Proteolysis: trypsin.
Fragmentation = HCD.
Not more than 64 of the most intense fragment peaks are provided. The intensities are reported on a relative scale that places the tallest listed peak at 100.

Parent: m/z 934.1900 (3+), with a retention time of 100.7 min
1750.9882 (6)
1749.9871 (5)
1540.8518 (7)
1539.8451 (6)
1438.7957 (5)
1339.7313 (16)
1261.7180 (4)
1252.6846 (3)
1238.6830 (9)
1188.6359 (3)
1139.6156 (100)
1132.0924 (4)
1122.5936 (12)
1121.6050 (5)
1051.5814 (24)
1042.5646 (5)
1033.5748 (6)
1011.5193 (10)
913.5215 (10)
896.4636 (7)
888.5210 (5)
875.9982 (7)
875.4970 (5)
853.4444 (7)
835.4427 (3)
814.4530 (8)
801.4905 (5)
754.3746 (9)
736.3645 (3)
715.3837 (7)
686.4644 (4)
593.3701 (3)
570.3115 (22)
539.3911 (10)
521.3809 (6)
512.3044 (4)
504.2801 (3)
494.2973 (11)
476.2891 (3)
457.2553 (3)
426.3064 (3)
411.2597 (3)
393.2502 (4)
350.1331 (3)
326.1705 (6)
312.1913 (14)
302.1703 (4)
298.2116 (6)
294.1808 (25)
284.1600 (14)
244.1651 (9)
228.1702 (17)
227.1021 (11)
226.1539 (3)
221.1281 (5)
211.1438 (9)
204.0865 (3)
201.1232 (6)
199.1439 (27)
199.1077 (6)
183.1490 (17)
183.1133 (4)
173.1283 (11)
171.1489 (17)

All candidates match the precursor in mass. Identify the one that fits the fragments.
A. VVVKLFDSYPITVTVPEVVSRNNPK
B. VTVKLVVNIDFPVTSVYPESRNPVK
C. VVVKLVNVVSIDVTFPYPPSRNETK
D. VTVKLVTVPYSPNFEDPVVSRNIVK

The answer is VVVKLFDSYPITVTVPEVVSRNNPK, option A. The number of matched b and y ions is 22 for A, 2 for B, 4 for C and 1 for D.

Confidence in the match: 0.99
Ions assigned: 244.1651 -> y2, 715.3837 -> y6, 814.4530 -> y7, 913.5215 -> y8, 1042.5646 -> y9, 1139.6156 -> y10, 570.3115 -> y10^2, 1238.6830 -> y11, 1339.7313 -> y12, 1438.7957 -> y13, 1539.8451 -> y14, 1749.9871 -> y16, 875.4970 -> y16^2, 199.1439 -> b2, 298.2116 -> b3, 426.3064 -> b4, 539.3911 -> b5, 686.4644 -> b6, 801.4905 -> b7, 888.5210 -> b8, 1051.5814 -> b9, 1261.7180 -> b11, 226.1539 -> y2-H2O, 1121.6050 -> y10-H2O, 1122.5936 -> y10-NH3, 521.3809 -> b5-H2O, 1033.5748 -> b9-H2O, 171.1489 -> a2, 173.1283 -> int. TV-CO, 183.1133 -> int. TV-H2O, 183.1490 -> int. PI-CO, 199.1077 -> int. PE-CO, 201.1232 -> int. TV, 211.1438 -> int. PI, 227.1021 -> int. PE, 228.1702 -> int. VK, 284.1600 -> int. TVT-H2O, 294.1808 -> int. PIT-H2O, 302.1703 -> int. TVT, 312.1913 -> int. PIT, 326.1705 -> int. VPE, 350.1331 -> int. FDS, 411.2597 -> int. PITV, 504.2801 -> int. KLFD, 512.3044 -> int. PITVT, 875.9982 -> y16^2 isotope, 1540.8518 -> y14 isotope, 1750.9882 -> y16 isotope